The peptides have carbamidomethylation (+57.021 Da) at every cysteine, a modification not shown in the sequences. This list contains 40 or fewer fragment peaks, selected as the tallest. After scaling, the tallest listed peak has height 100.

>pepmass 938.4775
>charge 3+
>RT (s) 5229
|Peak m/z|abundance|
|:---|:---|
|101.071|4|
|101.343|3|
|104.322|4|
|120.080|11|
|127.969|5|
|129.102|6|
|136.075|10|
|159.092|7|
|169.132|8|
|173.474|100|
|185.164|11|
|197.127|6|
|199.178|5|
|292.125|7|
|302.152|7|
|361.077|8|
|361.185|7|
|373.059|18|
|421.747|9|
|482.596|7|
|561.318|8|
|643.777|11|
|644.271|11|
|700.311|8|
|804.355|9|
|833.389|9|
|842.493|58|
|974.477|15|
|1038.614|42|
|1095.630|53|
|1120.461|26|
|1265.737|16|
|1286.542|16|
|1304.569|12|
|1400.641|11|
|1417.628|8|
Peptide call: IVSYHTSGCDPSIMGIGPVPAITEALK [90%]
PTMs: only the fixed ones
Chemical formula: C124H201N31O39S2
Calculated monoisotopic mass: 2812.4139 Da
Bond coverage: 7 of 26
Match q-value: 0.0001
Precursor neutral mass: 2812.411 Da
Stretches of unproven order: I1-D10, P11-I13, G15-I16, P18-V19, P20-I22, T23-K27
Fragment ions: [(129.10, "y1-H2O"), (136.08, "Imm-Y"), (169.13, "int(PV-CO)"), (185.16, "a2"), (197.13, "int(PV)"), (302.15, "int(IMG)"), (421.75, "y8^2"), (561.32, "y5"), (643.78, "b12-H2O^2"), (700.31, "b13-H2O^2"), (842.49, "y8"), (1038.61, "y10"), (1095.63, "y11"), (1120.46, "b10"), (1265.74, "y13"), (1286.54, "b12-H2O"), (1417.63, "b13")]

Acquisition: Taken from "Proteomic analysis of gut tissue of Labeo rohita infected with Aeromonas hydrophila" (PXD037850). Source species: Labeo rohita. Experimental condition: material: intestine tissue; treatment: vehicle (PBS injection); time: 48 hours post infection. The protease here was trypsin. Which instrument and fragmentation? Orbitrap Fusion and HCD.